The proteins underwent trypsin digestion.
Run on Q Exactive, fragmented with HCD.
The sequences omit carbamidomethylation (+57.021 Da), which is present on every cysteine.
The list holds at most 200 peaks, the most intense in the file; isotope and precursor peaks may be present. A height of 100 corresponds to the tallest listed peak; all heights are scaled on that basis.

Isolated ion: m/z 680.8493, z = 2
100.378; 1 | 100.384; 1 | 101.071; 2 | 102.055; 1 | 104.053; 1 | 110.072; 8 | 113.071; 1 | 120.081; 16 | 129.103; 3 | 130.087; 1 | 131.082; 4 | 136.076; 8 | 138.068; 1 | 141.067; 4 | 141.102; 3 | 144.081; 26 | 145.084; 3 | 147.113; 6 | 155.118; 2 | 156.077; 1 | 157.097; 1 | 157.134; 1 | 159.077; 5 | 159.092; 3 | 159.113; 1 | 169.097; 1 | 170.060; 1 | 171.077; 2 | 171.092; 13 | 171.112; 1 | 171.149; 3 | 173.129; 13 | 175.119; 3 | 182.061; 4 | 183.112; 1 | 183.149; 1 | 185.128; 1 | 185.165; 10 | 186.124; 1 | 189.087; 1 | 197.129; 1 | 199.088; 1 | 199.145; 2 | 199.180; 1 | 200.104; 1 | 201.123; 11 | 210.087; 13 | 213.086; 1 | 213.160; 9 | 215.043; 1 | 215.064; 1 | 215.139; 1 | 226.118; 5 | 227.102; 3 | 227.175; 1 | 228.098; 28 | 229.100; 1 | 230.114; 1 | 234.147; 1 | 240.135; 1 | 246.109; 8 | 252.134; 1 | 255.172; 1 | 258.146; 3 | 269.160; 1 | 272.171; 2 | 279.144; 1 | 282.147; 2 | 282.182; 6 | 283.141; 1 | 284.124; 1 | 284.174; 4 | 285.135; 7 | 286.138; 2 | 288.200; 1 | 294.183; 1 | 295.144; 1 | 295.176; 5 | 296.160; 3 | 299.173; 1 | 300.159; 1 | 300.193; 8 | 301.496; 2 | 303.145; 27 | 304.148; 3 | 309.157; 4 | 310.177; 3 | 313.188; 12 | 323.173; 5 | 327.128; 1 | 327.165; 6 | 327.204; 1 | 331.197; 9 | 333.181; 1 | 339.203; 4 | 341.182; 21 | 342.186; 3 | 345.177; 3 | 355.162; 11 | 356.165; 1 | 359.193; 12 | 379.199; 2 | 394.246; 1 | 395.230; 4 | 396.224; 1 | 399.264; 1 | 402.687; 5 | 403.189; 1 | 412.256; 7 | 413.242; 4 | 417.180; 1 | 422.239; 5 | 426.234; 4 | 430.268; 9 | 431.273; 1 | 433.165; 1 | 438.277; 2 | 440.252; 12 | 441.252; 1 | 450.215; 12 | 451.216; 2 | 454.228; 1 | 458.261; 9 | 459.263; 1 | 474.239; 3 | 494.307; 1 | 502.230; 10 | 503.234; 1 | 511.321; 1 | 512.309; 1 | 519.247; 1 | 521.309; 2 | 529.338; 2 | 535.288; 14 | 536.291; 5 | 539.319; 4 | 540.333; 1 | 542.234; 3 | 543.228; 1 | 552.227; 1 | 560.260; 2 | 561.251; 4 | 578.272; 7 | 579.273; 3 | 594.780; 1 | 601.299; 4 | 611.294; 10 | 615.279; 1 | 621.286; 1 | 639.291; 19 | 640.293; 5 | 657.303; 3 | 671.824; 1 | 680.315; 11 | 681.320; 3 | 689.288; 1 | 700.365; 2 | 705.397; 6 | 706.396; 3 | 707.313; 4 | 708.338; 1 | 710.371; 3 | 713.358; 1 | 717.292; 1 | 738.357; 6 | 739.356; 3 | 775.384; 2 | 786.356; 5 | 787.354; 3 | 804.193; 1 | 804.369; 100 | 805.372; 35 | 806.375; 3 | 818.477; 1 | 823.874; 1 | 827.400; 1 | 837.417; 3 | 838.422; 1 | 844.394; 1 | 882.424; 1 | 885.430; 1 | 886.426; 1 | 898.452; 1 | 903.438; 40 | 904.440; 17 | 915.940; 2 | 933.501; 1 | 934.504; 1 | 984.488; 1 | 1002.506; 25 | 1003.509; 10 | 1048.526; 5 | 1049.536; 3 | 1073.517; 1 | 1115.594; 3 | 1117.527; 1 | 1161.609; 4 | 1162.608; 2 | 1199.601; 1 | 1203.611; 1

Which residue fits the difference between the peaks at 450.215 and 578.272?
The gap equals 128.057 and corresponds to glutamine (Q), which has a residue mass of 128.059.

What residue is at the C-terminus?
Phenylalanine, symbol F.

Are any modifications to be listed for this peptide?
No, none.

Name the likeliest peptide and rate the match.
GTSIVVPEQFHF
Confidence: near certain

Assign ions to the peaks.
101.071 [immonium Q] | 102.055 [immonium E] | 110.072 [immonium H] | 120.081 [immonium F] | 131.082 [a2] | 141.067 [b2-H2O] | 159.077 [b2] | 171.077 [int. TS-H2O] | 171.149 [int. VV-CO] | 173.129 [int. SI-CO] | 183.112 [int. SI-H2O] | 185.165 [int. IV-CO] | 189.087 [int. TS] | 197.129 [int. VP] | 199.145 [int. VV] | 201.123 [int. SI] | 213.160 [int. IV] | 227.102 [int. PE] | 228.098 [b3-H2O] | 229.100 [b3-H2O isotope] | 246.109 [b3] | 282.182 [int. SIV-H2O] | 285.135 [y2-H2O] | 286.138 [y2-H2O isotope] | 300.193 [int. SIV] | 303.145 [y2] | 304.148 [y2 isotope] | 331.197 [a4] | 341.182 [b4-H2O] | 342.186 [b4-H2O isotope] | 355.162 [int. PEQ] | 356.165 [int. PEQ isotope] | 359.193 [b4] | 399.264 [int. SIVV] | 402.687 [y6++] | 403.189 [y6++ isotope] | 430.268 [a5] | 431.273 [a5 isotope] | 440.252 [b5-H2O] | 441.252 [b5-H2O isotope] | 450.215 [y3] | 451.216 [y3 isotope] | 454.228 [int. VPEQ] | 458.261 [b5] | 459.263 [b5 isotope] | 502.230 [int. PEQF] | 503.234 [int. PEQF isotope] | 539.319 [b6-H2O] | 542.234 [int. EQFH] | 560.260 [y4-H2O] | 561.251 [y4-NH3] | 578.272 [y4] | 579.273 [y4 isotope] | 639.291 [int. PEQFH] | 640.293 [int. PEQFH isotope] | 707.313 [y5] | 786.356 [y6-H2O] | 787.354 [y6-H2O isotope] | 804.369 [y6] | 805.372 [y6 isotope] | 806.375 [y6 2nd isotope] | 885.430 [y7-H2O] | 886.426 [y7-H2O isotope] | 903.438 [y7] | 904.440 [y7 isotope] | 984.488 [y8-H2O] | 1002.506 [y8] | 1003.509 [y8 isotope] | 1115.594 [y9]

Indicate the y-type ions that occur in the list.
y2, y3, y4, y5, y6, y7, y8 and y9.

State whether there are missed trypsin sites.
No site was missed.

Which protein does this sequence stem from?
Ufm1-specific protease 2 (UFSP2, Q5ZIF3, Gallus gallus), residues 181 to 192.

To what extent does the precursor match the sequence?
The error is +1.3 ppm relative to the theoretical m/z of 680.8484.